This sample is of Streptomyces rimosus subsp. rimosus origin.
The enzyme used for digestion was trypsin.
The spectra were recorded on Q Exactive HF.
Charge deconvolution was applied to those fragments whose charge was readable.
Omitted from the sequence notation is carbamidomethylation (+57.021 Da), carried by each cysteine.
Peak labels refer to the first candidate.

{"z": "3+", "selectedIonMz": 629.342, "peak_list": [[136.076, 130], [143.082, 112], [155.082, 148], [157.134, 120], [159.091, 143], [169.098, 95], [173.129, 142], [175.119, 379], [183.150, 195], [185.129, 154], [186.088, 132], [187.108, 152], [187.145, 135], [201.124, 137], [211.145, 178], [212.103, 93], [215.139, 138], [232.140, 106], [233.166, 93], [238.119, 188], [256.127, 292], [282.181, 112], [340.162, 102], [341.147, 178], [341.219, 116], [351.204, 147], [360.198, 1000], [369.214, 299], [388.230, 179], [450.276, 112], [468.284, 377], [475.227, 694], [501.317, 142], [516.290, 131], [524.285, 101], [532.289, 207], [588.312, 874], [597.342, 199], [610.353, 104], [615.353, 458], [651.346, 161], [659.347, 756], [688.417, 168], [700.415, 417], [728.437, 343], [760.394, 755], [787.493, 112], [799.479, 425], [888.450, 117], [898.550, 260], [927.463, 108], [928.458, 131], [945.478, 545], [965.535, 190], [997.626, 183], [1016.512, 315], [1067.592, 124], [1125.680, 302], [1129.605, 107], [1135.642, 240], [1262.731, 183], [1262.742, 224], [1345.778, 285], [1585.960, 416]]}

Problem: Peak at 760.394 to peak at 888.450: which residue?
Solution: The residue mass of glutamine (Q) is 128.059, which matches the gap of 128.056.

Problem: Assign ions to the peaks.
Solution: 175.119 y1 | 232.140 y2 | 360.198 y4 | 475.227 y5 | 238.119 y5^2+ | 588.312 y6 | 659.347 y7 | 760.394 y8 | 888.450 y9 | 945.478 y10 | 1016.512 y11 | 1129.605 y12 | 143.082 b2 | 610.353 b7 | 927.463 y10-18 | 928.458 y10-17 | 155.082 internal PG | 157.134 internal LA-28 | 169.098 internal AP | 185.129 internal LA | 186.088 internal GQ | 187.145 internal TI-28 | 215.139 internal TI | 369.214 internal PGTI | 468.284 internal PGTIV | 615.353 internal PGTIVF

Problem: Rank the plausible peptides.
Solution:
  AAPGTIVFLAGQTALDGAGR	99%

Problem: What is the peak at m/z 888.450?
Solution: That's y9 at m/z 888.450, in other words the last 9 residues (QTALDGAGR), charge 1+.